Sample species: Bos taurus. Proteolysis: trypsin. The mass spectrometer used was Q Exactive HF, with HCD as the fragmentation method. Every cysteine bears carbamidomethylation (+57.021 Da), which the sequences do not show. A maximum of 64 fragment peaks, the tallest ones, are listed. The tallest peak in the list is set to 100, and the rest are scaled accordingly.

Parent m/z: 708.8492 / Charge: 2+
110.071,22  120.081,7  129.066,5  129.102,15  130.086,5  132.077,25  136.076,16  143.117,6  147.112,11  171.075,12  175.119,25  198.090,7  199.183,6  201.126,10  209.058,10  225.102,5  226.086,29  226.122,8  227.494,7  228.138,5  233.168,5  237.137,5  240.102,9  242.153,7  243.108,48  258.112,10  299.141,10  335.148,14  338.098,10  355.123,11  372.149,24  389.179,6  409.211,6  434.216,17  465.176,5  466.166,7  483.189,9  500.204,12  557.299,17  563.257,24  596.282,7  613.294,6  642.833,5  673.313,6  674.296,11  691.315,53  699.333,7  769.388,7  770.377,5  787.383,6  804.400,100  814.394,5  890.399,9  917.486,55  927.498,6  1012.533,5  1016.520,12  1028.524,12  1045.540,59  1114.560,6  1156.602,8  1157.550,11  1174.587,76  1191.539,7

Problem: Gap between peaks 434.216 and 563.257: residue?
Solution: Peak-to-peak difference 129.041; matches glutamate (E), residue mass 129.043.

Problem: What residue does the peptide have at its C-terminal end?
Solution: The residue is arginine (R).

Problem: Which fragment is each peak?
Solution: 175.119 -> y1 +R, 335.148 -> y2 +C, 434.216 -> y3 +V, 563.257 -> y4 +E, 691.315 -> y5 +Q, 804.400 -> y6 +L, 917.486 -> y7 +I, 1045.540 -> y8 +Q, 1174.587 -> y9 +E, 243.108 -> b2 +NQ, 372.149 -> b3 +E, 500.204 -> b4 +Q, 613.294 -> b5 +I, 673.313 -> y5-H2O, 674.296 -> y5-NH3, 787.383 -> y6-NH3, 1028.524 -> y8-NH3, 1157.550 -> y9-NH3, 226.086 -> b2-NH3, 355.123 -> b3-NH3

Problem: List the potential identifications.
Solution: NQEQILQEVCR
Confidence: near certain

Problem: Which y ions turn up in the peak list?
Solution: y1, y2, y3, y4, y5, y6, y7, y8 and y9.

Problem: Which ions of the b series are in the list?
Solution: b2, b3, b4 and b5.

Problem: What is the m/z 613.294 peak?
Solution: Ion b5 is the peak at m/z 613.294: the first 5 residues (NQEQI), charge 1+.

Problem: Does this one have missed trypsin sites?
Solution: No missed cleavages.